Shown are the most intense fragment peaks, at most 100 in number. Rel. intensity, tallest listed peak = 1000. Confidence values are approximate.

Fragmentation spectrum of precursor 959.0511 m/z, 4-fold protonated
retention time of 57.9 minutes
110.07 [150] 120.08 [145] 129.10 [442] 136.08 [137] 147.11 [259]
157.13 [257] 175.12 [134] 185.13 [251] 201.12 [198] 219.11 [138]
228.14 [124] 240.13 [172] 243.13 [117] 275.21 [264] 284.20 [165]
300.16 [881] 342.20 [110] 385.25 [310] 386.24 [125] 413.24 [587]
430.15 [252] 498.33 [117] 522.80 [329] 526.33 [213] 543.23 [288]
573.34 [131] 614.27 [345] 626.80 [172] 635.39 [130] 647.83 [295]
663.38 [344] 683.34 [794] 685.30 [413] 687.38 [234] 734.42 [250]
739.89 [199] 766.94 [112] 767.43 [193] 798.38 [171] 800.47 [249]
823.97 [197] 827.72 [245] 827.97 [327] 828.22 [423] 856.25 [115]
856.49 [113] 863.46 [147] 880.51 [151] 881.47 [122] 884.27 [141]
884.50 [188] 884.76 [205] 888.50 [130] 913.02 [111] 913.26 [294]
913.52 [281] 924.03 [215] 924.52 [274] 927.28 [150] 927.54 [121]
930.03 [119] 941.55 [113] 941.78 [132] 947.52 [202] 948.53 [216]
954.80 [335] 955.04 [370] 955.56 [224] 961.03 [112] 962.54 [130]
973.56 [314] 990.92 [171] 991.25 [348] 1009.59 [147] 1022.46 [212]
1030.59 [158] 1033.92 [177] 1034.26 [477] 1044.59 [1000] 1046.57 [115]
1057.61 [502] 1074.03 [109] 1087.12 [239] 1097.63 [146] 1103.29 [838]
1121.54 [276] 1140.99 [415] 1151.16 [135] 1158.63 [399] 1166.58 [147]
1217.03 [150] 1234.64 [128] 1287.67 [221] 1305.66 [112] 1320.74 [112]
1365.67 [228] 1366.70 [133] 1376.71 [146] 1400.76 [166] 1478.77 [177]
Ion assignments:
147.11: y1 +K
275.21: y2 +K
1320.74: y10
990.92: y25^3
1033.92: y26^3 +E
1057.61: y27^3 +A
1103.29: y28^3 +H
1140.99: y29^3 +L
1217.03: y31^3 +DI
913.02: y31^4
185.13: b2 +AL
300.16: b3 +D
413.24: b4 +I
526.33: b5 +L
663.38: b6 +H
734.42: b7 +A
863.46: b8 +E
962.54: b9 +V
766.94: b14^2
823.97: b15^2 +N
880.51: b16^2 +L
930.03: b17^2 +V
1151.16: b21^2
129.10: y1-H2O
386.24: y3-H2O
157.13: a2
385.25: a4
498.33: a5
635.39: a6
954.80: precursor-NH3^4
342.20: int LDI
110.07: H immonium
120.08: F immonium
136.08: Y immonium
913.26: y31^4 13C
913.52: y31^4 13C2
991.25: y25^3 13C
1034.26: y26^3 13C
Rank 1: ALDILHAEVPRAFVNLVTVLEIVNLRELYQEKK [firm]
Modified residues: none; Calculated mass: 3832.1615 Da; Precursor error: +3.6 ppm; Explained intensity: 42%; Bond coverage: 16 of 32; Species: Homo sapiens; Precursor neutral mass: 3832.175 Da; Residues the ladder does not order: A1-L2, P10-V14, T18-E21, I22-V23, N24-E31

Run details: The specimen is from Homo sapiens. The protease here was trypsin. Fragmentation = HCD.